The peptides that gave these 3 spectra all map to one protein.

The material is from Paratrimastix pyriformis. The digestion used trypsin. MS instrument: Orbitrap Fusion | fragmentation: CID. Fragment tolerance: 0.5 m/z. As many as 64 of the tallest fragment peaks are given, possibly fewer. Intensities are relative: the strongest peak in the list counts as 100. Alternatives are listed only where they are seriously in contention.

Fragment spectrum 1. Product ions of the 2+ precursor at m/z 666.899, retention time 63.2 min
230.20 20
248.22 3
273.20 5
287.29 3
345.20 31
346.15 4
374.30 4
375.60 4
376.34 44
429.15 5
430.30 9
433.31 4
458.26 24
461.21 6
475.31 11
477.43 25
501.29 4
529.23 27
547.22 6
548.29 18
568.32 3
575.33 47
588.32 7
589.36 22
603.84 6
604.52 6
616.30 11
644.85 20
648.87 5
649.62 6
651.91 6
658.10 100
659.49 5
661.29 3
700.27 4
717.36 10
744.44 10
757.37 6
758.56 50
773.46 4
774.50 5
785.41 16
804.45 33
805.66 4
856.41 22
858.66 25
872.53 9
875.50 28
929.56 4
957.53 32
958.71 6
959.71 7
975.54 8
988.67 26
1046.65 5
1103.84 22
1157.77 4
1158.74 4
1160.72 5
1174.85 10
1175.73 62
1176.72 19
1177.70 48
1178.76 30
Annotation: 376.34 -> y1, 475.31 -> y2, 589.36 -> y3, 717.36 -> y4, 804.45 -> y5, 875.50 -> y6, 988.67 -> y7, 345.20 -> b1, 458.26 -> b2, 529.23 -> b3, 616.30 -> b4, 744.44 -> b5, 957.53 -> b7, 430.30 -> a2, 501.29 -> a3, 588.32 -> a4, 929.56 -> a7, 658.10 -> p-H2O(2+), 958.71 -> b7 isotope
Leading candidate: [TMT6plex]-DLASQNVK[TMT6plex], probability 99%

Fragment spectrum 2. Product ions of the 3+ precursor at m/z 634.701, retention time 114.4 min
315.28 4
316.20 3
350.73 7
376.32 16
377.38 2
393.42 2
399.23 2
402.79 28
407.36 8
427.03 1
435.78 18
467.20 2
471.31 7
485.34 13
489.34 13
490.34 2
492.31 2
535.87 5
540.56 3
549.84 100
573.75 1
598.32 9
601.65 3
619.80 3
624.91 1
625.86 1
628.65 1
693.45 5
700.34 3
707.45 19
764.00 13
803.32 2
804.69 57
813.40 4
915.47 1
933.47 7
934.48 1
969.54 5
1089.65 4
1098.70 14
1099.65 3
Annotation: 376.32 -> y1, 489.34 -> y2, 707.45 -> y4, 804.69 -> y5, 402.79 -> y5(2+), 933.47 -> y6, 467.20 -> y6(2+), 1089.65 -> y8, 492.31 -> b2, 315.28 -> b3(2+), 700.34 -> b4, 350.73 -> b4(2+), 813.40 -> b5, 407.36 -> b5(2+), 435.78 -> b6(2+), 969.54 -> b7, 485.34 -> b7(2+), 1098.70 -> b8, 549.84 -> b8(2+), 598.32 -> b9(2+), 471.31 -> y2-H2O, 377.38 -> y1 isotope, 490.34 -> y2 isotope, 934.48 -> y6 isotope, 1099.65 -> b8 isotope
Leading candidate: [TMT6plex]-FDHAIGVEPAFLK[TMT6plex], probability 99%

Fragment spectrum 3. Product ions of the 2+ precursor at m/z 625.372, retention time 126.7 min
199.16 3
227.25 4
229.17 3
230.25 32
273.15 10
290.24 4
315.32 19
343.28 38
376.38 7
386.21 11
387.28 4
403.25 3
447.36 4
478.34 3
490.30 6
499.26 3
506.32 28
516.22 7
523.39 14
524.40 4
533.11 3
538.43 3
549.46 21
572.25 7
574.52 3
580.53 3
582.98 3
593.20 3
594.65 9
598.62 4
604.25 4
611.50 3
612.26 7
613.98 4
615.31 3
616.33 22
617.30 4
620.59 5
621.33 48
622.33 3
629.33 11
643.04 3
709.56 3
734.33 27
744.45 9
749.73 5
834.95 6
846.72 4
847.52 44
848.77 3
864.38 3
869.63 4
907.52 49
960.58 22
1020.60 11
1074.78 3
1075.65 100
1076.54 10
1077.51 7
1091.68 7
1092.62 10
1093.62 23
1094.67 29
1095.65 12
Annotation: 290.24 -> y2, 403.25 -> y3, 629.33 -> y5, 744.45 -> y6, 907.52 -> y7, 343.28 -> b1, 506.32 -> b2, 621.33 -> b3, 734.33 -> b4, 847.52 -> b5, 960.58 -> b6, 1075.65 -> b7, 273.15 -> y2-NH3, 386.21 -> y3-NH3, 499.26 -> y4-NH3, 478.34 -> a2, 315.32 -> a1 or y5(2+), 616.33 -> p-H2O(2+), 387.28 -> y3-NH3 isotope, 622.33 -> b3 isotope, 1076.54 -> b7 isotope
Leading candidate: [TMT6plex]-IYDLLIDR, probability 99%

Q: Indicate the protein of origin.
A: Uncharacterized protein (PAPYR_8357, A0ABQ8UE69).

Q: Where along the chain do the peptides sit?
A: IYDLLIDR (11-18), FDHAIGVEPAFLK (260-272), DLASQNVK (540-547).

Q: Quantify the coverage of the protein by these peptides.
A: 29 out of 1000 residues (3%).